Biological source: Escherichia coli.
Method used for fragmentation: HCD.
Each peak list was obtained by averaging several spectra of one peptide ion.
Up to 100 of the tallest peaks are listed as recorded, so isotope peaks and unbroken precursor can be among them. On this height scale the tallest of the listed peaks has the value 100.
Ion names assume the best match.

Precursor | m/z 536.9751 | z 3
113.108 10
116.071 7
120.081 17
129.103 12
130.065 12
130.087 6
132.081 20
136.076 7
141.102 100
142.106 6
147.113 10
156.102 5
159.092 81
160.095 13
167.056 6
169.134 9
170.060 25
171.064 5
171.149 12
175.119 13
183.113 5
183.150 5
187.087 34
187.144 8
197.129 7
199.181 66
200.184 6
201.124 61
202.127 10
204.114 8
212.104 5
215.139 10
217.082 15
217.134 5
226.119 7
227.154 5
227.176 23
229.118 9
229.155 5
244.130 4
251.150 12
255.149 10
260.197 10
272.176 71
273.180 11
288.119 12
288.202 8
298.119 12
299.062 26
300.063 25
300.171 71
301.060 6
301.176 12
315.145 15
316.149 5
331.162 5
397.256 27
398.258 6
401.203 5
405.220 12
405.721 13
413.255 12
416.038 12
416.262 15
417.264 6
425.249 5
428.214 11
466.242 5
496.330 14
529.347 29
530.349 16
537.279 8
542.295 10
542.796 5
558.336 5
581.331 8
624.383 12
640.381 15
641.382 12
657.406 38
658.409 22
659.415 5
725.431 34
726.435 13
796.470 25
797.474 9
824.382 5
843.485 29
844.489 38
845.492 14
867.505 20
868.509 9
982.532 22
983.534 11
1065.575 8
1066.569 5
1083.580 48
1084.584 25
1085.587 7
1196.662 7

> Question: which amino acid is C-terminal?
K = lysine.

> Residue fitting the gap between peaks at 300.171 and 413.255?
Gap: 113.084 | Match: leucine or isoleucine (L/I) | Residue mass: 113.084

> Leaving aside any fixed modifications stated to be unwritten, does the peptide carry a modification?
No.

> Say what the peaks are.
y1-H2O+ at 129.103 | y1-NH3+ at 130.087 | y1+ at 147.113 | imm W at 159.092 | imm W 13C at 160.095 | AAT-H2O internal at 226.119 | AAT internal at 244.130 | y2+ at 260.197 | a2+ at 272.176 | a2+ 13C at 273.180 | TDA internal at 288.119 | b2+ at 300.171 | b2+ 13C at 301.176 | y3+ at 397.256 | y3+ 13C at 398.258 | ITDA internal at 401.203 | b3+ at 413.255 | y8-H2O++ at 425.249 | TQVH internal at 466.242 | y4+ at 496.330 | y10++ at 542.295 | y10++ 13C at 542.796 | y5+ at 624.383 | y6+ at 725.431 | y6+ 13C at 726.435 | y7+ at 796.470 | y7+ 13C at 797.474 | y8+ at 867.505 | y8+ 13C at 868.509 | y9+ at 982.532 | y9+ 13C at 983.534 | y10-H2O+ at 1065.575 | y10-H2O+ 13C at 1066.569 | y10+ at 1083.580 | y10+ 13C at 1084.584 | y10+ 13C2 at 1085.587 | y11+ at 1196.662

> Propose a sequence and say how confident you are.
LWLITDAATQVHLK 99%

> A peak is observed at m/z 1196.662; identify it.
The ion at m/z 1196.662 is y11+, corresponding to the last 11 residues (ITDAATQVHLK), charge 1+.

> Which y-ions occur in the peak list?
y1, y2, y3, y4, y5, y6, y7, y8, y9, y10 and y11.